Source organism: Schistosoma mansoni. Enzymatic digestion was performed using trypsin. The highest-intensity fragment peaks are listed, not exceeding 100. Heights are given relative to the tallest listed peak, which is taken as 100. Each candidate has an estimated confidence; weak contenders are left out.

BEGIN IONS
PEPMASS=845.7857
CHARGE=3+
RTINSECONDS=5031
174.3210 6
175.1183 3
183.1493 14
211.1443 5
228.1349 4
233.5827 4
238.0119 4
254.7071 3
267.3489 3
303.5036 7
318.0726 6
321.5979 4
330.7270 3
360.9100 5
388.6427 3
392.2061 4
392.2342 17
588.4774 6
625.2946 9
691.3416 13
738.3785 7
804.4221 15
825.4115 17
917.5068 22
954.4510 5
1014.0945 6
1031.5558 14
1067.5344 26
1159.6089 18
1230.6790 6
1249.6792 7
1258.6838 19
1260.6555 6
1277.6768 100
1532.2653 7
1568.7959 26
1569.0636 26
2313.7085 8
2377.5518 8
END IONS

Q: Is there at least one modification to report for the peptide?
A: None to report.

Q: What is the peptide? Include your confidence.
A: RLYEELLNQVPILESLSAYER, very strong

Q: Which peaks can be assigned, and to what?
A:
175.1183	y1
625.2946	y5
738.3785	y6
825.4115	y7
954.4510	y8
1067.5344	y9
1277.6768	y11
691.3416	b5
804.4221	b6
917.5068	b7
1031.5558	b8
1159.6089	b9
1258.6838	b10
1260.6555	y11-NH3
1230.6790	a10
183.1493	int PI-CO
211.1443	int PI
228.1349	int LN

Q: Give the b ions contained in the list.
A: b5, b6, b7, b8, b9 and b10.